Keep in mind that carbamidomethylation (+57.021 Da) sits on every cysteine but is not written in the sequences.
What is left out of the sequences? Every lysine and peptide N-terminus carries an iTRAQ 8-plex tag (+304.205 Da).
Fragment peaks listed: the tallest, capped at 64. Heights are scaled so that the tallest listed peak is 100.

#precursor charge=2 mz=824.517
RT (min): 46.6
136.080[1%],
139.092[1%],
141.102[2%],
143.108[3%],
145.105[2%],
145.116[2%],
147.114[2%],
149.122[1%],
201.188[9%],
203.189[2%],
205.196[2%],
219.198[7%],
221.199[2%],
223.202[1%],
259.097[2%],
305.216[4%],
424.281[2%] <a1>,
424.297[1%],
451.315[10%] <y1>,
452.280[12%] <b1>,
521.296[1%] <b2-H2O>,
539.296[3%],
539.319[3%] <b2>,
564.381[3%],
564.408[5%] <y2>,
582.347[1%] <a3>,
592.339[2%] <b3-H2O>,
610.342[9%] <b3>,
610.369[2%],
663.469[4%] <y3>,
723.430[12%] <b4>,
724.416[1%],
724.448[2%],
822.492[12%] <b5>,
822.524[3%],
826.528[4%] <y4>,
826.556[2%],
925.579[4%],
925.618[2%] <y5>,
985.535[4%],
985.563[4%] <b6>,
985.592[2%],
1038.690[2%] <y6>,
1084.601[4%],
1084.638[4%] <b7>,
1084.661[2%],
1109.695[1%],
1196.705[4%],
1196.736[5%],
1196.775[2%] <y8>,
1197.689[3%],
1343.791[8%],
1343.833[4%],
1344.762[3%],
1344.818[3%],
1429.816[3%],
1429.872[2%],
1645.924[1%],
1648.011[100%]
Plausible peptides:
1. FSAIVYVLK (prob. 0.99)
Mods: only the fixed ones
Explained intensity: 30%
Bond coverage: 8 of 8
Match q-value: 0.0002
Precursor neutral mass: 1647.019 Da
Order not fixed by the main ion series: none

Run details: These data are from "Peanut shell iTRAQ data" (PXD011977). In terms of species, the sample is from Arachis hypogaea. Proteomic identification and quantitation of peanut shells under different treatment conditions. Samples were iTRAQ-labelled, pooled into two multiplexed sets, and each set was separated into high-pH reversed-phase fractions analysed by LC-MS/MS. Sample conditions: run type: fraction series; material: shell; extract: high-pH reversed-phase peptide fraction; itraq channels: mixed treatment conditions. Digestion: trypsin. MS used: TripleTOF 5600.